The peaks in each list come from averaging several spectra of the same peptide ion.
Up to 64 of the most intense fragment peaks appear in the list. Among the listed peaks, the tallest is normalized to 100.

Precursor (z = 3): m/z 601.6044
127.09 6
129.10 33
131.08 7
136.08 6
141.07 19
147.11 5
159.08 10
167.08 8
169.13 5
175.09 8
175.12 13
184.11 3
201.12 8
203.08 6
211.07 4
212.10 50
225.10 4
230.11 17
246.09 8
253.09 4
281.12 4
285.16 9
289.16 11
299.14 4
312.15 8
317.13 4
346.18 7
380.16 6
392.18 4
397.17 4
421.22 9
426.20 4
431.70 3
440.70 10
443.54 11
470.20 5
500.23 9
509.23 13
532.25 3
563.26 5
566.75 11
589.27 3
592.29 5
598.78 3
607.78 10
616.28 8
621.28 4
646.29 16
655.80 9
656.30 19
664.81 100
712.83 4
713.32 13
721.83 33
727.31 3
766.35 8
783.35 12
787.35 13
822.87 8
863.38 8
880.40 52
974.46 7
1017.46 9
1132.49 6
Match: GTAMNPVDHPHGGGEGRN (almost certain)
Mods: none | Monoisotopic mass: 1801.7914 Da | Explained intensity: 56% | From protein: Large ribosomal subunit protein uL2 (rplB, P60422) | Residues: 222-239 | Organism: Escherichia coli | Order taken from the database: G1-T2, N5-P6, G14-E15, R17-N18
Peak annotations: 131.08 (a2), 141.07 (b2-H2O), 159.08 (b2), 175.09 (AM-CO internal), 203.08 (AM internal), 212.10 (b3-H2O), 225.10 (DH-CO internal), 230.11 (b3), 246.09 (MN internal), 253.09 (DH internal), 289.16 (y2), 312.15 (PVD internal), 317.13 (AMN internal), 346.18 (y3), 392.18 (y8²⁺), 426.20 (NPVD internal), 431.70 (y9-H2O²⁺), 440.70 (y9²⁺), 500.23 (y10-H2O²⁺), 509.23 (y10²⁺), 532.25 (y5), 566.75 (y11²⁺), 589.27 (y6), 616.28 (y12²⁺), 646.29 (y7), 712.83 (y14-H2O²⁺), 713.32 (y14-NH3²⁺), 721.83 (y14²⁺), 783.35 (y8), 787.35 (y15²⁺), 822.87 (y16²⁺), 863.38 (y9-NH3), 880.40 (y9), 1017.46 (y10), 1132.49 (y11)

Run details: Biological source: Escherichia coli. Tandem mass spectra were obtained by HCD.